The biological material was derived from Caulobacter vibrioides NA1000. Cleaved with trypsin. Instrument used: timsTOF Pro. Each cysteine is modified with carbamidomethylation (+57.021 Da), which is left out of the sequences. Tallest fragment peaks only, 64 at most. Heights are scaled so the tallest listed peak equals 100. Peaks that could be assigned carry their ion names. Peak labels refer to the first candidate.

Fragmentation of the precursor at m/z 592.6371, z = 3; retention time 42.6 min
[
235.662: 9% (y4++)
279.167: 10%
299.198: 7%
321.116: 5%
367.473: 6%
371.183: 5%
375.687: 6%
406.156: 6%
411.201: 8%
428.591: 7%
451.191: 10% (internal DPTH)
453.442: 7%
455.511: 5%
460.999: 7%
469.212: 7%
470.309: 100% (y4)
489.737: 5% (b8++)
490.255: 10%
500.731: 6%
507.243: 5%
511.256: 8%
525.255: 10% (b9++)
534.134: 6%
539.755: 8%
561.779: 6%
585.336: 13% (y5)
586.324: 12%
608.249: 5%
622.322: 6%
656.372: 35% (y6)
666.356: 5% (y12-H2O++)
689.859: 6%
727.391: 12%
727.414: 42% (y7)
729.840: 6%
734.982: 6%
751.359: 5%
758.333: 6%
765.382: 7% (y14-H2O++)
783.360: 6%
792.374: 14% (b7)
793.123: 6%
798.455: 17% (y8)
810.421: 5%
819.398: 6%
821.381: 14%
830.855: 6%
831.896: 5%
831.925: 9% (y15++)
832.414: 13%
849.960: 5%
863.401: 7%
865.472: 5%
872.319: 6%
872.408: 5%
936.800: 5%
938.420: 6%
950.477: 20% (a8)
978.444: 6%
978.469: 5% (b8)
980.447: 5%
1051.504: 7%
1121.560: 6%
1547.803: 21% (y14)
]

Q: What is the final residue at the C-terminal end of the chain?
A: Arginine (R)

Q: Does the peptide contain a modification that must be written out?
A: No reportable modification.

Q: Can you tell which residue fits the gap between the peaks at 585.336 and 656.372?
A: For a gap of 71.036, the match is alanine (A), with residue mass 71.037.

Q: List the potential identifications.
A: IDPTHDLWAAADPVVR 99%

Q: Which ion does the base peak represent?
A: m/z 470.309 is assigned as y4, that is, the last 4 residues (PVVR), charge 1+.

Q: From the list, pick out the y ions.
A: y4, y5, y6, y7, y8, y14 and y15.

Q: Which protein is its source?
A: 2-polyprenylphenol 6-hydroxylase accessory protein UbiB (ubiB, A0A0H3CCL8), residues 415 to 430.

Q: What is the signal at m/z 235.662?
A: m/z 235.662 is identified as y4++, representing the last 4 residues (PVVR), charge 2+.